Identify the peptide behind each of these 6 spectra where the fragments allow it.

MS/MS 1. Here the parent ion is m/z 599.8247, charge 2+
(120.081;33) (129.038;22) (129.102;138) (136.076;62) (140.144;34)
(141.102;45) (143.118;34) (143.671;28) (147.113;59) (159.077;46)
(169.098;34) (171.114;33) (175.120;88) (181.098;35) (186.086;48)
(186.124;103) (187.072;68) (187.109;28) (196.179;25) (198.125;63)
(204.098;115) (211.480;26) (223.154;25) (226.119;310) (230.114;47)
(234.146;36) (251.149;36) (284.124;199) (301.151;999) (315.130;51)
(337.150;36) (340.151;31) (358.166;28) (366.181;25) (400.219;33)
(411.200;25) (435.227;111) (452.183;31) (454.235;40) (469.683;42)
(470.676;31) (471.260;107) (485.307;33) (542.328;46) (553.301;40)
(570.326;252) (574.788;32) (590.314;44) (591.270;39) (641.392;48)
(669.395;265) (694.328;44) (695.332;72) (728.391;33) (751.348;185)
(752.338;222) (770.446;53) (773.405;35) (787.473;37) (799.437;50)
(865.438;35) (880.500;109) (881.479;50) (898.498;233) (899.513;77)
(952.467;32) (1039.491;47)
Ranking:
* GIK[Carbamidomethyl]DVVTQPQG [tentative, 50%]
* [Carbamidomethyl]-GIKDVVTQPQG [speculative, 15%]
* GIKD[Carbamidomethyl]VVTQPQG [speculative, 5%]
* anything else [speculative, 30%]
Peak annotations, taking the likeliest candidate: 143.118 a2, 171.114 b2, 186.086 y2-H2O, 187.072 y2-NH3, 198.125 int QP-CO, 204.098 y2, 226.119 int QP, 230.114 int TQ, 284.124 y3-NH3, 301.151 y3, 400.219 int K[Carbamidomethyl]DV, 411.200 y4-H2O, 454.235 b4-NH3, 471.260 b4, 542.328 a5, 553.301 b5-NH3, 570.326 b5, 669.395 b6, 728.391 y7, 770.446 b7, 880.500 b8-H2O, 881.479 b8-NH3, 898.498 b8

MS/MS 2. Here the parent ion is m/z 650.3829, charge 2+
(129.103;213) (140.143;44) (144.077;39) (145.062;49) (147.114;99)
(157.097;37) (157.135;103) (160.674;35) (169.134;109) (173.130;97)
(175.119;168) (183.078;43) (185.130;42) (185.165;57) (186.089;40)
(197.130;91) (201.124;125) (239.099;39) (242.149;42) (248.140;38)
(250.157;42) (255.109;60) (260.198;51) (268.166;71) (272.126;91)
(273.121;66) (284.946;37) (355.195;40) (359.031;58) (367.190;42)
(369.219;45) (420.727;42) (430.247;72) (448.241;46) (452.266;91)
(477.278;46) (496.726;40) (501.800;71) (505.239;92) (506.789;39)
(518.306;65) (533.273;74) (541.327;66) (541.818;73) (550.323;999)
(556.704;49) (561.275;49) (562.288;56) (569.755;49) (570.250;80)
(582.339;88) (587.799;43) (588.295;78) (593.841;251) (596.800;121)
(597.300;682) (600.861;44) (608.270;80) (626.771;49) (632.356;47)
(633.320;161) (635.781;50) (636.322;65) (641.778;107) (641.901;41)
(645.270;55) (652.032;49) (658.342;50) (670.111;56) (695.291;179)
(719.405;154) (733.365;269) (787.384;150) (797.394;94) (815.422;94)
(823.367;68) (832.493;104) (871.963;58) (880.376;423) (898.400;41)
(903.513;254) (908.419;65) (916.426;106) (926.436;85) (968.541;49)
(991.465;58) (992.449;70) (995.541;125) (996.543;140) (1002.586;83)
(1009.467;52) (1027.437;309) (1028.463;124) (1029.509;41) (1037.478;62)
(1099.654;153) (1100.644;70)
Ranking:
* ISPVALHH[Carbamidomethyl]QLK [fair, 70%]
* anything else [speculative, 30%]
Peak annotations: 129.103 y1-H2O, 147.114 y1, 173.130 a2, 201.124 b2, 260.198 y2, 268.166 int PVA, 452.266 y7++, 501.800 y8++, 541.818 y9-NH3++, 550.323 y9++, 582.339 y4, 593.841 y10++, 719.405 y5, 832.493 y6, 903.513 y7, 1002.586 y8, 1099.654 y9

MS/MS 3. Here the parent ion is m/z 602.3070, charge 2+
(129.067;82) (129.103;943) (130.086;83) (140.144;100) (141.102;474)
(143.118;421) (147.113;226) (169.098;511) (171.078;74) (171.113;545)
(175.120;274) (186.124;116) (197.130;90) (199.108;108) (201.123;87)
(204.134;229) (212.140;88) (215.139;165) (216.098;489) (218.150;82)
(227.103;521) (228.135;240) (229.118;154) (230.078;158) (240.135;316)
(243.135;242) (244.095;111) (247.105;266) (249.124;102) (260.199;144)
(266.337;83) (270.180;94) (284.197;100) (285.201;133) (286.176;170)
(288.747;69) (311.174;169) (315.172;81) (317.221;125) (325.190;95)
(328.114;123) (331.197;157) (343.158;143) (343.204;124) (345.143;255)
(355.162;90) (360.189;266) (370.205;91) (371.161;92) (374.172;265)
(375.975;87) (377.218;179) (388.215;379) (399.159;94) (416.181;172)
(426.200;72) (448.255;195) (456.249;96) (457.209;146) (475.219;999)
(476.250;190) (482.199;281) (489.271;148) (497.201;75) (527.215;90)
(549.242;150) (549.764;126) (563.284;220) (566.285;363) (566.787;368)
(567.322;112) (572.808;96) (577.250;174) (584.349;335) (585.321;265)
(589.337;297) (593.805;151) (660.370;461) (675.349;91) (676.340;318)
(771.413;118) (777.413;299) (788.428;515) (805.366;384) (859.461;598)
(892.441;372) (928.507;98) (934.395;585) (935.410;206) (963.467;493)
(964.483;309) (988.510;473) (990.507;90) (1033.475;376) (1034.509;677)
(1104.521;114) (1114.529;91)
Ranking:
* APAADTIDATTR isolated at M+1 [firm, 99%]
Backbone bonds with an ion: 9 of 11; Residues the ladder does not order: T6-I7
Peak annotations: 141.102 a2, 169.098 b2, 175.120 y1, 212.140 a3, 240.135 b3, 311.174 b4, 355.162 int PAAD, 360.189 y3-NH3, 377.218 y3, 426.200 b5, 448.255 y4, 563.284 y5, 566.285 y11++, 566.787 y11++ M+1, 777.413 y7, 892.441 y8, 963.467 y9, 1034.509 y10, 1114.529 y11-NH3

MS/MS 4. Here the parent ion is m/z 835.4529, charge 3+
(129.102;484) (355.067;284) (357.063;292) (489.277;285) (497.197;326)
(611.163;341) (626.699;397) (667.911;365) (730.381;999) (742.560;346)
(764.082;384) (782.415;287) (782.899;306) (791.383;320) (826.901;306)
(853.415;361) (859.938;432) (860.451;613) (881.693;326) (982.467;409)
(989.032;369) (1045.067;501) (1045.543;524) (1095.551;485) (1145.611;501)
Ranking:
* ITSIIEKPAPETKLESNYSAVGR isolated at M+1 [good, 90%]
Backbone bonds with an ion: 6 of 22; Residues the ladder does not order: I1-I4, I5-K7, P8-K13, S16-Y18, S19-R23
Peak annotations: 489.277 y5, 853.415 y8, 859.938 y16++, 982.467 y9, 1045.067 y19++, 1095.551 y10

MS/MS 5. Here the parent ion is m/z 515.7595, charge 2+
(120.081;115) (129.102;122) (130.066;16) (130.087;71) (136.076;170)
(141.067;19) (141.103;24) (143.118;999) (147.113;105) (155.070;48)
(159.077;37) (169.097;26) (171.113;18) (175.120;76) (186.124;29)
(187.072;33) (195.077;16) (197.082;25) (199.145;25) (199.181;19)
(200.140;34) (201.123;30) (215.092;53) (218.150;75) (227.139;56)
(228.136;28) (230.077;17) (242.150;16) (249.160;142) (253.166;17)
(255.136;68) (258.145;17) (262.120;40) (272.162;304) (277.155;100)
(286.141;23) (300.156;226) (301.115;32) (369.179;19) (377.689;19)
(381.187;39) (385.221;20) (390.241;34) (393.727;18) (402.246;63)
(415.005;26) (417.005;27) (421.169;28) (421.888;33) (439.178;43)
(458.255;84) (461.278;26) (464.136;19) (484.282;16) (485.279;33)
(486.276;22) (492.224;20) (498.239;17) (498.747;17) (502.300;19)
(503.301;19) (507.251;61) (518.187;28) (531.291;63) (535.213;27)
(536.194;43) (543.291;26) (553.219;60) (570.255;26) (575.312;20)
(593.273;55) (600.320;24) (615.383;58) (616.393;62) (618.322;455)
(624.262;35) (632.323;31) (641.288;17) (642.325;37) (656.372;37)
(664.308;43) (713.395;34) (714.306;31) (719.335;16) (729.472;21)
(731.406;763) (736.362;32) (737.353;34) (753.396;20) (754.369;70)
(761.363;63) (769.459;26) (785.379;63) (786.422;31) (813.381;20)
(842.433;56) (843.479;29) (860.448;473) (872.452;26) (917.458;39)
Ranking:
* YLLANDVAK and an aluminium ion in place of three protons (+23.958 Da), position not fixed by the fragments [good, 90%]
Peak annotations: 129.102 y1-H2O, 130.087 y1-NH3, 136.076 immonium Y, 147.113 y1, 200.140 y2-H2O, 201.123 y2-NH3, 218.150 y2, 249.160 a2, 277.155 b2, 369.179 y7-NH3++, 377.689 y7++, 390.241 b3, 439.178 y4-NH3, 461.278 b4, 507.251 p-NH3++, 553.219 y5-NH3, 570.255 y5, 575.312 b5, 624.262 y6-NH3, 641.288 y6, 714.306 b6, 736.362 y7-H2O, 737.353 y7-NH3, 754.369 y7, 785.379 a7, 813.381 b7

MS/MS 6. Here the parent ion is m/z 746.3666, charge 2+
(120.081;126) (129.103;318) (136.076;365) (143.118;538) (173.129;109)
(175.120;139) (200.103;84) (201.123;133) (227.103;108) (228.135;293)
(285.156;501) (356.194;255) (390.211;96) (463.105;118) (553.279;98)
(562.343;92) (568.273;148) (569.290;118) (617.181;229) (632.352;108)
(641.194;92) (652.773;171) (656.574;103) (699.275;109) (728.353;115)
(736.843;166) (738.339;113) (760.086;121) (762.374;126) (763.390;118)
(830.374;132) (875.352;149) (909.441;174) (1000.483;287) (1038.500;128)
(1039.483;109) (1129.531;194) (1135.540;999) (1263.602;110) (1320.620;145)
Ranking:
* VAGAGYLMWFGYR isolated at M+1 [good, 95%]
Backbone bonds with an ion: 5 of 12; Residues the ladder does not order: V1-A2, A4-G5, Y6-M8, W9-Y12
Peak annotations: 120.081 immonium F, 136.076 immonium Y, 143.118 a2, 175.120 y1, 200.103 int AGA, 228.135 b3, 356.194 b5, 568.273 y8++, 728.353 y5, 763.390 b8, 1135.540 y8, 1263.602 y10, 1320.620 y11

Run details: The digestion used trypsin. The spectra come from LTQ Orbitrap Elite, and fragmentation was by HCD.